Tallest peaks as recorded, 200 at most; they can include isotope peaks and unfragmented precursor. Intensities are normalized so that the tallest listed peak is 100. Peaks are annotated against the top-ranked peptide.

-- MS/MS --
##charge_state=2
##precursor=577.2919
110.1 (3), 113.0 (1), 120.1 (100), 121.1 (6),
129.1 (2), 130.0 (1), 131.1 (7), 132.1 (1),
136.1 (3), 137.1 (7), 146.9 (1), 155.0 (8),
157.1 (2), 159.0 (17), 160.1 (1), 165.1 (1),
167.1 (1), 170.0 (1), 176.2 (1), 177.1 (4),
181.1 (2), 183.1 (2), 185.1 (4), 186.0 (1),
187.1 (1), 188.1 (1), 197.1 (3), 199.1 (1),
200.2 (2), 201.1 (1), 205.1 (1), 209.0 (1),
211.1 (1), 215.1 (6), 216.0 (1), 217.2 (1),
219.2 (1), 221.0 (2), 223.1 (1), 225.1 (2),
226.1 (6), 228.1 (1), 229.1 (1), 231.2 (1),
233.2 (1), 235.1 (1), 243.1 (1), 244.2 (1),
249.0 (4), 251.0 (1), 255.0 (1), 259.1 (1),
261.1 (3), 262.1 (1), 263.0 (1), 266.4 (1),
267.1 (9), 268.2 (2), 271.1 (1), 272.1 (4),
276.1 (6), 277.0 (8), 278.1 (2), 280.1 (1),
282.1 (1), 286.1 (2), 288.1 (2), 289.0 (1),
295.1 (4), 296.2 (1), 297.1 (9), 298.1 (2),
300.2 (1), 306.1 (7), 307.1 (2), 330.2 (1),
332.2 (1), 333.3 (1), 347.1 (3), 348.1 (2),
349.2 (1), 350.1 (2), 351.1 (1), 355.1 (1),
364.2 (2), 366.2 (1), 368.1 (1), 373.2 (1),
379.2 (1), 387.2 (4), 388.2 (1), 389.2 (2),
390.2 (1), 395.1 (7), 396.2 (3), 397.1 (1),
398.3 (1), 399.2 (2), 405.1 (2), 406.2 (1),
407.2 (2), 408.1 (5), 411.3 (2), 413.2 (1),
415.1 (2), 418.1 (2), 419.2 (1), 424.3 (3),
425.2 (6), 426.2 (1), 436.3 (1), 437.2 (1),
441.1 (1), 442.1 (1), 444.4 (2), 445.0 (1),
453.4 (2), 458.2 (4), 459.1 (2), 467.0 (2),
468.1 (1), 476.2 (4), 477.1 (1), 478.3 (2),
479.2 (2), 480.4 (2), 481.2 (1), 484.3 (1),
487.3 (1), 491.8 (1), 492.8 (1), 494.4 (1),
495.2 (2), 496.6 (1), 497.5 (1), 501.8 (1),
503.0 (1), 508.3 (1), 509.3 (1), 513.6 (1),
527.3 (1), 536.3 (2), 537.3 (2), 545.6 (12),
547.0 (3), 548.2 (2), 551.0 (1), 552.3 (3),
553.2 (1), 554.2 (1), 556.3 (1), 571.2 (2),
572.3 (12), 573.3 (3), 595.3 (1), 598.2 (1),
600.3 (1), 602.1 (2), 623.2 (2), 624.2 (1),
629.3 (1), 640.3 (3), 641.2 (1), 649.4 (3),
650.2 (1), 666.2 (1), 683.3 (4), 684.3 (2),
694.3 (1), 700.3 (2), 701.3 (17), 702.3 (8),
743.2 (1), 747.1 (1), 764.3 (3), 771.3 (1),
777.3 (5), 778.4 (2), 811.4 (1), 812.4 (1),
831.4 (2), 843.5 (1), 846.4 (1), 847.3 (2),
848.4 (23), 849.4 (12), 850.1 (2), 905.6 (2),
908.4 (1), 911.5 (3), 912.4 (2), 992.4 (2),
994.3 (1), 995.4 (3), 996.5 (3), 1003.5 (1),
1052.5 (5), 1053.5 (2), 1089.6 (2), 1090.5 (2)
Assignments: y1 = 155.0, y2 = 226.1, y3 = 297.1, y5 = 572.3, y6 = 701.3, y7 = 848.4, y8 = 995.4, y9 = 1052.5, b2 = 159.0, b3 = 306.1, y1-18 = 137.1, y4-18 = 407.2, y4-17 = 408.1, y6-18 = 683.3, y7-17 = 831.4, b3-18 = 288.1, a2 = 131.1, imm. F = 120.1, y5 iso1 = 573.3, y6 iso1 = 702.3, y7 iso1 = 849.4, y9 iso1 = 1053.5
Call: TGFFEFQAAK(+8), probability 99%
Precursor error: -0.2 ppm | Matched intensity: 45% | Backbone bonds with an ion: 8 of 9

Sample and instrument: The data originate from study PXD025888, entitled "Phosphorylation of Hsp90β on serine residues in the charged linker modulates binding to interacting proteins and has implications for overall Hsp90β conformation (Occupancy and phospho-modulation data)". Sample species: Homo sapiens. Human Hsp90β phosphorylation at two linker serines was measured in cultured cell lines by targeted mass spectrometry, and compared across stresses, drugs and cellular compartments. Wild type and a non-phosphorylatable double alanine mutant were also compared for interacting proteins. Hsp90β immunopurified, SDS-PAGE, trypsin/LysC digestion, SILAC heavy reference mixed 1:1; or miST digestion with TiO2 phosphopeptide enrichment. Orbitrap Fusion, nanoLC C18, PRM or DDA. Instrument of acquisition: Orbitrap Fusion. MS2 resolution: low (0.5 m/z tolerance).